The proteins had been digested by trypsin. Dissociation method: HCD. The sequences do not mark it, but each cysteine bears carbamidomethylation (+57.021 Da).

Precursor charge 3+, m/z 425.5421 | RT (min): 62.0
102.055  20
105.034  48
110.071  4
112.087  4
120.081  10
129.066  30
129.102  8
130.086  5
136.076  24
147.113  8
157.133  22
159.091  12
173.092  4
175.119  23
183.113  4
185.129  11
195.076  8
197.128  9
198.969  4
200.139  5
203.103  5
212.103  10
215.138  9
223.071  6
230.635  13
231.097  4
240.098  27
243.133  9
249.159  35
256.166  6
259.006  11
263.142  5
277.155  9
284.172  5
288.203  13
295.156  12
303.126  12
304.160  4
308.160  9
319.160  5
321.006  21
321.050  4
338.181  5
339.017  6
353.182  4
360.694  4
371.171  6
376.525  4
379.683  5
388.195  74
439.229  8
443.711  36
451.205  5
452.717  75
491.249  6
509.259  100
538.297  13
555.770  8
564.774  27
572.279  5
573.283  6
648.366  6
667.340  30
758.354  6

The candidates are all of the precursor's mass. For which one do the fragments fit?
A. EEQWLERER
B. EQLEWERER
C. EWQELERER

B, which is EQLEWERER. b and y ion matches: 5 for A, 8 for B and 5 for C.

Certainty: 99%
Annotated peaks:
509.259 y7²⁺
452.717 y6²⁺
388.195 y5²⁺
443.711 y6-H2O²⁺
564.774 y8-NH3²⁺
240.098 b2-H2O
175.119 y1
102.055 a1
230.635 y3²⁺
295.156 y4²⁺
159.091 immonium W
215.138 int(LE-CO)
243.133 int(LE)
573.283 y8²⁺
758.354 y5-NH3
379.683 y5-NH3²⁺
572.279 y4-NH3
304.160 y2
353.182 b3-H2O
112.087 immonium R-NH3